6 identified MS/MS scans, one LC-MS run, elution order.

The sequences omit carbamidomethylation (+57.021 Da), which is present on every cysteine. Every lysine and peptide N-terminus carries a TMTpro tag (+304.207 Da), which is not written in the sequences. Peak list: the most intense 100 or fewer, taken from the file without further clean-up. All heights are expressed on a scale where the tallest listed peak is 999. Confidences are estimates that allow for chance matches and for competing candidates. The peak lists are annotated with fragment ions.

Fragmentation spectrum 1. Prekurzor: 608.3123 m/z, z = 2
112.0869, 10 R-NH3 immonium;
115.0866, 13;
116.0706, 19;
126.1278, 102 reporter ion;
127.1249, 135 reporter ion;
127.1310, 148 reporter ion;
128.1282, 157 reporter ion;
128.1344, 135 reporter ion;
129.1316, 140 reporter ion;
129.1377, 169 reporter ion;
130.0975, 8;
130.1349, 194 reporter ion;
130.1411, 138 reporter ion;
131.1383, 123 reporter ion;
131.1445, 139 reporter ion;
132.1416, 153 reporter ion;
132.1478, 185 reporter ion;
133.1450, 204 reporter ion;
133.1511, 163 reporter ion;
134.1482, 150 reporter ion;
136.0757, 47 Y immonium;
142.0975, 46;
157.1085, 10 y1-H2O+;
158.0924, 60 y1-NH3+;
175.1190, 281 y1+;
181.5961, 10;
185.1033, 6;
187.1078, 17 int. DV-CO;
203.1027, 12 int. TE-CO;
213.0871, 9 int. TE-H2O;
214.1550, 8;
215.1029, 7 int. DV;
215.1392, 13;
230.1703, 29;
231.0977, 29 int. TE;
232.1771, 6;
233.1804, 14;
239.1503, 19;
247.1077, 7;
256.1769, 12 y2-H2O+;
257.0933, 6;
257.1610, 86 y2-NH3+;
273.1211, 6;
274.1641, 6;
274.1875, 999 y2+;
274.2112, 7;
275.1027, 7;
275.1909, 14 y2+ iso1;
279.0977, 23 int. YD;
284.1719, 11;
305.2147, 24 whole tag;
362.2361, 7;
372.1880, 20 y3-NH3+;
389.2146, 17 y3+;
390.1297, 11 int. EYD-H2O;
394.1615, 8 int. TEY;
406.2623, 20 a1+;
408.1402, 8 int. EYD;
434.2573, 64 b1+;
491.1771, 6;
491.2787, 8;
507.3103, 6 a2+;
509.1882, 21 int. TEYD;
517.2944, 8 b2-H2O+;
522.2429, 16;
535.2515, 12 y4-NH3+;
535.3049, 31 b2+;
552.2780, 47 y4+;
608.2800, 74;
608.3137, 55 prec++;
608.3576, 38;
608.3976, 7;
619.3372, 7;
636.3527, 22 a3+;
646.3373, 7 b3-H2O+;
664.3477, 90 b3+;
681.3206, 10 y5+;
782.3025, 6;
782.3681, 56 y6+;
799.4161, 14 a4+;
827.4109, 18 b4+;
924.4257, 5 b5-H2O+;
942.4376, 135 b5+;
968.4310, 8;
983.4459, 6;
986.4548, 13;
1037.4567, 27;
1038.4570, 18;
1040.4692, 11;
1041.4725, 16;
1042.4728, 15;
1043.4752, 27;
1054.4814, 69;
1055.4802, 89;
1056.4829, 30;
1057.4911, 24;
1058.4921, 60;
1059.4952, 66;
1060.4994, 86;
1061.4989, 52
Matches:
  ETEYDVR - 99%
Matched intensity: 82%
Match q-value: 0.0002

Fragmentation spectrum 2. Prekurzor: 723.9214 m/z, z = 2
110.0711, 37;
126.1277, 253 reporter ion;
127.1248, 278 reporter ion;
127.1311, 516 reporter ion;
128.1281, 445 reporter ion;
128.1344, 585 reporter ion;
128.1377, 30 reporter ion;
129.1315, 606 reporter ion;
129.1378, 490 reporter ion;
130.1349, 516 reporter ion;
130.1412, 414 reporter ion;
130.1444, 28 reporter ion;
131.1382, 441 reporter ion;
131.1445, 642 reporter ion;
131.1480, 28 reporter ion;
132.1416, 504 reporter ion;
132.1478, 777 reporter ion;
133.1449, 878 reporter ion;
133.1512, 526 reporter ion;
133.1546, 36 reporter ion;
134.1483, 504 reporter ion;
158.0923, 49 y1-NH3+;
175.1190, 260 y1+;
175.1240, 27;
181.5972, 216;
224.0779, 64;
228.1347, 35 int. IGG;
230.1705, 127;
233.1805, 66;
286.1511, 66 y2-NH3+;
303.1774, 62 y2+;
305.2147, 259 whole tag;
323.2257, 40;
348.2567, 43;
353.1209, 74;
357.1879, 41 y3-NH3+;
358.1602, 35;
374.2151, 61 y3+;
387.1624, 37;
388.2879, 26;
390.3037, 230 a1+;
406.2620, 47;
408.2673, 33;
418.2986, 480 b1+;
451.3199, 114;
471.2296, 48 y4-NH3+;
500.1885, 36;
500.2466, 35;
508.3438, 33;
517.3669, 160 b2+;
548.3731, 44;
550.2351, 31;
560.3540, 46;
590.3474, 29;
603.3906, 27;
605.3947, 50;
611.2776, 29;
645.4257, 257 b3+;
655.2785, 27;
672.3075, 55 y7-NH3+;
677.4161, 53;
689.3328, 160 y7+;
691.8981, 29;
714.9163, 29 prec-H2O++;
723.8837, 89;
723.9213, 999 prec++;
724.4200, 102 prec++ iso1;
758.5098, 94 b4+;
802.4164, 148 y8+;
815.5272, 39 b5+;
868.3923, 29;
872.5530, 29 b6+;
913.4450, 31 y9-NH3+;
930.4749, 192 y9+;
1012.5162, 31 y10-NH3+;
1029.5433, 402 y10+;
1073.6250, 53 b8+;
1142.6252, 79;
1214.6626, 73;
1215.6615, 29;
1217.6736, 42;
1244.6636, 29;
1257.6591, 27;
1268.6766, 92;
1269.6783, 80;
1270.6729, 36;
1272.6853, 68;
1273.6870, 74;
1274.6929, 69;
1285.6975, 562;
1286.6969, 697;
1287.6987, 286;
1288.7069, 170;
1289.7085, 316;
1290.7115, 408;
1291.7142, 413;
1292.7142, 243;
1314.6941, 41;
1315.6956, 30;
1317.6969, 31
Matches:
  IVQIGGSNAQR - 99%
Matched intensity: 70%
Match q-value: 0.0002

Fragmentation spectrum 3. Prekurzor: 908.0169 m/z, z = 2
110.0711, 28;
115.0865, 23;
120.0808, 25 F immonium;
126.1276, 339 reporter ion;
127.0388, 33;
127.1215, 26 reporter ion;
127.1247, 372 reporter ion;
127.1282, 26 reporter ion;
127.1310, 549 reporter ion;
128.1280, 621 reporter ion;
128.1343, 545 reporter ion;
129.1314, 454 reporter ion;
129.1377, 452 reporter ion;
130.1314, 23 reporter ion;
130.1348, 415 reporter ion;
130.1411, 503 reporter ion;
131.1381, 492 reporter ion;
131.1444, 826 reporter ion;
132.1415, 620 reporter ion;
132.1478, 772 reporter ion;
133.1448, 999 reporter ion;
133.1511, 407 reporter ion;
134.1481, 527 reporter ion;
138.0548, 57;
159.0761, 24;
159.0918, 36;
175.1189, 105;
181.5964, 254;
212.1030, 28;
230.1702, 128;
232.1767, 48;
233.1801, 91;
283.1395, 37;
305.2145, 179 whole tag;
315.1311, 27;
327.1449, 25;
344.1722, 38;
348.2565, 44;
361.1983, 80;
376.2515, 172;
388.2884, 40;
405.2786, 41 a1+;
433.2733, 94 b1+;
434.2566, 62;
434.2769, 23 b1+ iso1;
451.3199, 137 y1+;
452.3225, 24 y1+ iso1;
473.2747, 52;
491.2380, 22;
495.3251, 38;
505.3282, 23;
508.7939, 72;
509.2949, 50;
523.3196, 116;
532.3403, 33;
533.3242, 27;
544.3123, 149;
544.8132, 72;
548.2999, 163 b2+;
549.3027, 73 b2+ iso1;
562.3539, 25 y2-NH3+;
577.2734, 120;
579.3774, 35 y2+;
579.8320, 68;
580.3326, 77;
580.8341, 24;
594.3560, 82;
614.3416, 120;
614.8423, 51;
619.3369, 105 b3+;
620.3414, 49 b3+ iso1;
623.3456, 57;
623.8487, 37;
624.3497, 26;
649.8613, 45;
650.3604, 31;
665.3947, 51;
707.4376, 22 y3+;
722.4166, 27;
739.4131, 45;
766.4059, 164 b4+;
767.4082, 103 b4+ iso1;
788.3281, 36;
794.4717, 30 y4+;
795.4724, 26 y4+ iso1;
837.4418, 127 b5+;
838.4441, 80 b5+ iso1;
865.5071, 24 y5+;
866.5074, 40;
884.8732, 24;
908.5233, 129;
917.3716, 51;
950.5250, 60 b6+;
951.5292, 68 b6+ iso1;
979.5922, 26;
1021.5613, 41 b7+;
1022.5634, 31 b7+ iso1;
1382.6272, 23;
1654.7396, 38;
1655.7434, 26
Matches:
  QDAFALASQQK - 99%
Matched intensity: 77%
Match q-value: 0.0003

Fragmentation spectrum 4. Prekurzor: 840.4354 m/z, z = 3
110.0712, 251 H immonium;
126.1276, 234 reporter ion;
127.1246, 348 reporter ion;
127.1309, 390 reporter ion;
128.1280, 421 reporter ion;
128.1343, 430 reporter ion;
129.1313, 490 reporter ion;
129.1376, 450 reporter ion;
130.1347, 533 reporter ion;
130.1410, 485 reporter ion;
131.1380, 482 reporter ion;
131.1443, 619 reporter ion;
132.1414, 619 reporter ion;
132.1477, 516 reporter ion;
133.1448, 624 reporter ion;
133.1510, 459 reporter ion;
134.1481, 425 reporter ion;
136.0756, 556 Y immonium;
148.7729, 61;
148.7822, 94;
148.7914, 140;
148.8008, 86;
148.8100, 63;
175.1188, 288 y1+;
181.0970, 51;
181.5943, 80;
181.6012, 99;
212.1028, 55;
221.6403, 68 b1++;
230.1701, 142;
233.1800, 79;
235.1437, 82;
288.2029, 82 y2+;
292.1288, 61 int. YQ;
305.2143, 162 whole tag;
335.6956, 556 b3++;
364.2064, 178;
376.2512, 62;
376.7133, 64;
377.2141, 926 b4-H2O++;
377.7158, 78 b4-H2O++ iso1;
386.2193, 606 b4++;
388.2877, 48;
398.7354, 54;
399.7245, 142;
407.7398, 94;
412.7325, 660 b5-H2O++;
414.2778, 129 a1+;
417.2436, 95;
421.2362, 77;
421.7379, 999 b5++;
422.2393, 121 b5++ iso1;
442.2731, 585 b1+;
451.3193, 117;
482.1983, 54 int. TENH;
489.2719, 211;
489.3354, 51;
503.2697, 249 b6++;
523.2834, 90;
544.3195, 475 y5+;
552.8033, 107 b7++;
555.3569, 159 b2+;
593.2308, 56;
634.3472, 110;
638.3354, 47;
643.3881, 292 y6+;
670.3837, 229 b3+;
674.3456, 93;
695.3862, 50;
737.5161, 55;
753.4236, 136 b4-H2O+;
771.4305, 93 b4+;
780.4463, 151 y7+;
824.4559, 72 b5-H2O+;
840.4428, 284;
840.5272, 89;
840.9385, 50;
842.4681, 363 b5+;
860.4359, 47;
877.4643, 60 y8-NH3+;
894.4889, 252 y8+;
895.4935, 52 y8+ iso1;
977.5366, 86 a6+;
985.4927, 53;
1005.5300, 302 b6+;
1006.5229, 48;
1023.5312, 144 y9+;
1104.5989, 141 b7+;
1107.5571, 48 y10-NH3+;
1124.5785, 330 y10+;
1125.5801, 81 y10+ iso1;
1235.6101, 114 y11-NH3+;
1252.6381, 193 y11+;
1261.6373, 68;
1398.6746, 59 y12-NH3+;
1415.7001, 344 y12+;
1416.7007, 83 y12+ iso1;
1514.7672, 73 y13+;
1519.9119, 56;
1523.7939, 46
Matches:
  HIDTAYVYQTENHVGQAIR - 99%
Matched intensity: 84%
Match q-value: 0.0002
Likely interfering peptide: DYIPVDQEELR/2 at m/z 840.94, with 417.24 y3+; 674.35 y5+; 985.49 y8+; 1261.64 y10+

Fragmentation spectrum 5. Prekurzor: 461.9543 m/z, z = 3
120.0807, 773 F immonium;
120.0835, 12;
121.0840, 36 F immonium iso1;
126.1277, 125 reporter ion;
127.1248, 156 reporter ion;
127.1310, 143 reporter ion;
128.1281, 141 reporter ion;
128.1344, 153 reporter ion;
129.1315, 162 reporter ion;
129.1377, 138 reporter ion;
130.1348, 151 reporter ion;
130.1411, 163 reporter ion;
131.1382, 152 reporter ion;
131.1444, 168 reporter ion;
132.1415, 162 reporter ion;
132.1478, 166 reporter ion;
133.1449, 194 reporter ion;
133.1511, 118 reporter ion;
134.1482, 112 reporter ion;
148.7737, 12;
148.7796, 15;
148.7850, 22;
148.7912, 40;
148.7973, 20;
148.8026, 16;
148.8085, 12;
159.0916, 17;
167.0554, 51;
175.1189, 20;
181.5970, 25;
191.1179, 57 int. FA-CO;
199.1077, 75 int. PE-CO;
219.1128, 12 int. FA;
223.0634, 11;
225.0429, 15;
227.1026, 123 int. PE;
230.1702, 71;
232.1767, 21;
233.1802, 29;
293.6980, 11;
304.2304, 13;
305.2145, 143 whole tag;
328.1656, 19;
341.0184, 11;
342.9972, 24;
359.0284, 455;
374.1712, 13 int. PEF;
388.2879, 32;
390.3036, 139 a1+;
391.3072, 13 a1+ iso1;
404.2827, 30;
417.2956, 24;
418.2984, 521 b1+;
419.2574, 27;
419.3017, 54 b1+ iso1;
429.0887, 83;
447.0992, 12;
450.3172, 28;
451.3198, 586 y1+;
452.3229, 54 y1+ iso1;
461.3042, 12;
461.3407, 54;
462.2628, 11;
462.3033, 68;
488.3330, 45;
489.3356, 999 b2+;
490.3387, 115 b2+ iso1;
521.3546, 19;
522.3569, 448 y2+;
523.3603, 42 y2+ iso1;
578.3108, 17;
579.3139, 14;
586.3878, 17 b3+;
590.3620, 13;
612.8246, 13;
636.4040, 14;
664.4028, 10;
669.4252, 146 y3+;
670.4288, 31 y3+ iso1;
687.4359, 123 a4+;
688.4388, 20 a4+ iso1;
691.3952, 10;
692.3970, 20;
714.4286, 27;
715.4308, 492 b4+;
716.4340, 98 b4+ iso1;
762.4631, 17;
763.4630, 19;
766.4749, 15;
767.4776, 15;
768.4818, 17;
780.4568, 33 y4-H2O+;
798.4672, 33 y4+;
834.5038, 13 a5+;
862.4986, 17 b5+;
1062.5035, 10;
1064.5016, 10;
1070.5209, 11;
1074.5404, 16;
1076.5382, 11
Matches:
  LAPEFAK - 99%
Matched intensity: 82%
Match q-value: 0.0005

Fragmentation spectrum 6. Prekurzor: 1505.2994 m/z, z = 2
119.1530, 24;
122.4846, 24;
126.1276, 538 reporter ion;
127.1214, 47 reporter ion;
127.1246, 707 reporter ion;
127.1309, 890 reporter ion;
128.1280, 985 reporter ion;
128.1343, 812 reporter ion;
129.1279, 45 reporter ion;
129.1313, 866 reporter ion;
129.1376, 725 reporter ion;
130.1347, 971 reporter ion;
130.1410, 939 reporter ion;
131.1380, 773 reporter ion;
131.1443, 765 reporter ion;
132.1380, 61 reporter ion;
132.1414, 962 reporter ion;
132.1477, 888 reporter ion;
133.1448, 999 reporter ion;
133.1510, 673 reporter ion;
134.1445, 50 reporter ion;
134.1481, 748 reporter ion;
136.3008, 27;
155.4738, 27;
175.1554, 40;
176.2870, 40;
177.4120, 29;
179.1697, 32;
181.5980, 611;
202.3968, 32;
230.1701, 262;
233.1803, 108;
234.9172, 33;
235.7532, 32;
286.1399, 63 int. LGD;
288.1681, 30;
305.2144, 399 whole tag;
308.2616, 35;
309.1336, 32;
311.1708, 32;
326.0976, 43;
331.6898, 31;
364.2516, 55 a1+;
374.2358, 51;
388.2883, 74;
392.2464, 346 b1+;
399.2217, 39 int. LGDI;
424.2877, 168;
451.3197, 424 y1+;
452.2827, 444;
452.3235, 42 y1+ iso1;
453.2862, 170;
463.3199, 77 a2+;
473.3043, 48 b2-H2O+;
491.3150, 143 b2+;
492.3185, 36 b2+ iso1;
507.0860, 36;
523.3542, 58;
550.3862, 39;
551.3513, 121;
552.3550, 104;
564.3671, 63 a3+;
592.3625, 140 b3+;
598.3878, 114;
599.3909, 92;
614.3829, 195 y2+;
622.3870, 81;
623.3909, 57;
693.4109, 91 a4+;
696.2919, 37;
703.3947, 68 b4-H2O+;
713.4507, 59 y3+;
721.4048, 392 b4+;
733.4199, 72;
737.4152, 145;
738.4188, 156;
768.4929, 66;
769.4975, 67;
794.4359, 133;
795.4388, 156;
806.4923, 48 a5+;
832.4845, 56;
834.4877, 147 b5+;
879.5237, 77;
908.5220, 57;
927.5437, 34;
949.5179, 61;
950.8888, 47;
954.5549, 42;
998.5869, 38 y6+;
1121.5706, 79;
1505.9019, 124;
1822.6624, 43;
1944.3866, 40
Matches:
  SVTELNGDTITNTM(ox)TLGDIVYK - 90%
Matched intensity: 78%
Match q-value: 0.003

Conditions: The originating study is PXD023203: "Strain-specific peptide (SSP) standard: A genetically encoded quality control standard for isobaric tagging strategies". The sample was prepared from Mus musculus. The enzyme used for digestion was trypsin. The instrument was Orbitrap Eclipse, and the fragmentation method was HCD.